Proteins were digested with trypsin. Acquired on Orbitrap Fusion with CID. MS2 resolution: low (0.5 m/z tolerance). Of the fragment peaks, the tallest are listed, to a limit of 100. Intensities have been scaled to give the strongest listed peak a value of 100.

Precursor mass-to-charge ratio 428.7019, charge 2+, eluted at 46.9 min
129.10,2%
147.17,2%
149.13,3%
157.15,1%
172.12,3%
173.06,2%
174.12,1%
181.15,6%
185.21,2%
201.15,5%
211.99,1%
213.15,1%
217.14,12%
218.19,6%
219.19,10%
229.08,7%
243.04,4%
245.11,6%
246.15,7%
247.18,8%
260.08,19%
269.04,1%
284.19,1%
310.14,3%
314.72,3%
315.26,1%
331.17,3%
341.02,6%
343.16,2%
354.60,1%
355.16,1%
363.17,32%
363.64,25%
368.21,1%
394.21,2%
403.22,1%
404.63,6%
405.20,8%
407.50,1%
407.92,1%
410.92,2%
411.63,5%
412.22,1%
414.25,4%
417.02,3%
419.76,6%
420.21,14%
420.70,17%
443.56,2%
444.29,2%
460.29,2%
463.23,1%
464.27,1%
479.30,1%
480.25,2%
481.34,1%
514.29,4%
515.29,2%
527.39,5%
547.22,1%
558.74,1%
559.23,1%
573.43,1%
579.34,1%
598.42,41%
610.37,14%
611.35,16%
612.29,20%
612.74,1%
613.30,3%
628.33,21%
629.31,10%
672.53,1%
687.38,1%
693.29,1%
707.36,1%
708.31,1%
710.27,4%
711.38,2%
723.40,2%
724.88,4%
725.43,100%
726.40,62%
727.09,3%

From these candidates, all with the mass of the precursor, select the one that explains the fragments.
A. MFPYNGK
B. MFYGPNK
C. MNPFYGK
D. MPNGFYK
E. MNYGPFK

Best fit: D
How many b and y ions match? 5 for A, 4 for B, 8 for C, 11 for D and 6 for E.

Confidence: 98%
Fragment annotation:
y_1	147.17
a_2	201.15
b_2	229.08
y_2	310.14
b_3	343.16
y_6++	363.17
y_4	514.29
y_5-H2O	610.37
y_5-NH3	611.35
y_5	628.33
y_5 isotope	629.31
b_6	710.27
b_6 isotope	711.38
y_6	725.43
y_6 isotope	726.40